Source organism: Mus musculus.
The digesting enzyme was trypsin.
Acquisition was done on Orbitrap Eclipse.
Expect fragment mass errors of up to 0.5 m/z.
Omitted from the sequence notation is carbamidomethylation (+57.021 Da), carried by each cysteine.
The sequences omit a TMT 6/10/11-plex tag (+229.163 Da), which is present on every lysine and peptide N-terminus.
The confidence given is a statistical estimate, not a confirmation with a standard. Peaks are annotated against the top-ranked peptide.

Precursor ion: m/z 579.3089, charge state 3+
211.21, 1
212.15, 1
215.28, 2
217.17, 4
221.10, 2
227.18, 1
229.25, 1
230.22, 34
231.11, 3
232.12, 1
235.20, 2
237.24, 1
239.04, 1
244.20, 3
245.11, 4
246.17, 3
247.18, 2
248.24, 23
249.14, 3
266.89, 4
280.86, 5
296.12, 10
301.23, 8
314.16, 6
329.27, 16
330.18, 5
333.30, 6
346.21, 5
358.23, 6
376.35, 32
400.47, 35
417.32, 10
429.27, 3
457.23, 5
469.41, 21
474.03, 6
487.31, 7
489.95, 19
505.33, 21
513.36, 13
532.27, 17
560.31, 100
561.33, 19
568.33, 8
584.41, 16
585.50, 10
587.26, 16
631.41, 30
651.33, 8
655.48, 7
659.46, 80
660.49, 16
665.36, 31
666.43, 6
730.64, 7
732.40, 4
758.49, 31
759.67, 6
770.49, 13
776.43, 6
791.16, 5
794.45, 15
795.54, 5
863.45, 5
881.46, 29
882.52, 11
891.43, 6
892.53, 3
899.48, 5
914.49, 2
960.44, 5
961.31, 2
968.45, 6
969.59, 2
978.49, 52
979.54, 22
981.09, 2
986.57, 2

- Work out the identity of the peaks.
  376.35 (y(1) +K); 505.33 (y(2) +E); 665.36 (y(3) +C); 333.30 (y(3)++); 794.45 (y(4) +E); 881.46 (y(5) +S); 978.49 (y(6) +P); 489.95 (y(6)++); 329.27 (b(1) +V); 400.47 (b(2) +A); 560.31 (b(3) +C); 659.46 (b(4) +V); 758.49 (b(5) +V); 487.31 (y(2)-H2O); 776.43 (y(4)-H2O); 863.45 (y(5)-H2O); 301.23 (a(1)); 532.27 (a(3)); 631.41 (a(4)); 561.33 (b(3) M+1); 660.49 (b(4) M+1); 666.43 (y(3) M+1); 759.67 (b(5) M+1); 795.54 (y(4) M+1); 882.52 (y(5) M+1); 979.54 (y(6) M+1)

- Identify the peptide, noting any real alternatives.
  VACVVPSECEK [99%]

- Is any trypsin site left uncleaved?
  No, none.

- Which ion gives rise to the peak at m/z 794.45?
  That peak, m/z 794.45, is y(4): the last 4 residues (ECEK), charge 1+.

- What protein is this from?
  Solute carrier family 5 member 4B (Slc5a4b, Q91ZP4), residues 343 to 353.